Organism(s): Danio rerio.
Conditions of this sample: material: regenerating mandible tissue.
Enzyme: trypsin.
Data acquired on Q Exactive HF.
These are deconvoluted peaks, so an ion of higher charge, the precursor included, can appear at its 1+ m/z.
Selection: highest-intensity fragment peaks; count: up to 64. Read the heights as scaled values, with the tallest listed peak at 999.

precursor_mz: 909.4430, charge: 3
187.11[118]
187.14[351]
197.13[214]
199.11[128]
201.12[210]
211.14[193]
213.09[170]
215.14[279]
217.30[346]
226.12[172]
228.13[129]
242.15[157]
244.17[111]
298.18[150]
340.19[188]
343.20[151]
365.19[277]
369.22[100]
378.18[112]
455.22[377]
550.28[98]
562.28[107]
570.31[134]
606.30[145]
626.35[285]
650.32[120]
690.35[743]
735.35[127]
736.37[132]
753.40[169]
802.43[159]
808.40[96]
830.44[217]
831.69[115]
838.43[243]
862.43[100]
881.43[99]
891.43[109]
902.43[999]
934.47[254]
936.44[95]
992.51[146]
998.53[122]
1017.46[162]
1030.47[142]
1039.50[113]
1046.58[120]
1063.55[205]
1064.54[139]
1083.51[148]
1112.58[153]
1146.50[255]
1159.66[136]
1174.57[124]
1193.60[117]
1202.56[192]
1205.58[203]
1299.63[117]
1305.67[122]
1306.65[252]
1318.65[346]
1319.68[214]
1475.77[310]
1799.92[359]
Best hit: VWGNLVTVEWADPIEDPDPEVM(ox)AK - 0.90
Mods: oxidation on M22
Calculated monoisotopic mass: 2725.2945 Da
Protein's organism: Danio rerio
Peak labels: y3 365.19, y6 690.35, y8 902.43, y9 1017.46, y10 1146.50, b5 570.31, b9 998.53, y2-NH3 201.12, y6-CH4SO 626.35, y8-CH4SO 838.43, b7-NH3 753.40, internal PIE 340.19, internal DPIE 455.22